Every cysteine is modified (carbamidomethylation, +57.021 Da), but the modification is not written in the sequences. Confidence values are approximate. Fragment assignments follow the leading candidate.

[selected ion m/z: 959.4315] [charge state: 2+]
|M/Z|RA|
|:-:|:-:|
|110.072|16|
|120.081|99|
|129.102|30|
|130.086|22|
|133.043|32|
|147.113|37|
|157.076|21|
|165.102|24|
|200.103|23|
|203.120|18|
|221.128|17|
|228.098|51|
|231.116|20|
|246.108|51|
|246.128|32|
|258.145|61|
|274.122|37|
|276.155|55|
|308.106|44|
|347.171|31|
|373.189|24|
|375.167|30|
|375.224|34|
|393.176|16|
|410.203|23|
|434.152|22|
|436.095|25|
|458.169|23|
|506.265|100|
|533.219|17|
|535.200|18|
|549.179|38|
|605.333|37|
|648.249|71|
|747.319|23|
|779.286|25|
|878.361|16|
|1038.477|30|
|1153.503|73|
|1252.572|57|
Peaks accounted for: 147.113 y1 +K | 276.155 y2 +E | 375.224 y3 +V | 506.265 y4 +M | 605.333 y5 +V | 1038.477 y8 +CCL | 1153.503 y9 +D | 1252.572 y10 +V | 246.108 b3 +SGT | 393.176 b4 +F | 129.102 y1-18 | 130.086 y1-17 | 258.145 y2-18 | 228.098 b3-18 | 375.167 b4-18 | 535.200 b5-18 | 203.120 int VM-28 | 231.116 int VM | 246.128 int CL-28 | 274.122 int CL | 308.106 int FC | 373.189 int CLV | 434.152 int CCL | 436.095 int DCC | 533.219 int CCLV | 549.179 int DCCL | 120.081 imm(F) | 133.043 imm(C(cam))
Likeliest peptide: SGTFCLVDCCLVMVEK
Match probability: 0.99
Mods: only the fixed ones; Theoretical neutral mass: 1916.8504 Da; Precursor mass error: -1.0 ppm; Bond coverage: 10 of 15; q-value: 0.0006; Stretches of unproven order: S1-T3, C5-L6, C9-L11

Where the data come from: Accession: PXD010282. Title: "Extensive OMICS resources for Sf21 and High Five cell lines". The study's record names Spodoptera frugiperda and Trichoplusia ni. Sample conditions: strain: Sf21; material: cells; extract: tryptic peptides, high pH reversed-phase prefractionated; method: MaxQuant Andromeda peak list, HCD FTMS. The sample was digested using trypsin. Multiply charged fragments may be listed at their singly charged m/z, since the data were charge-deconvoluted.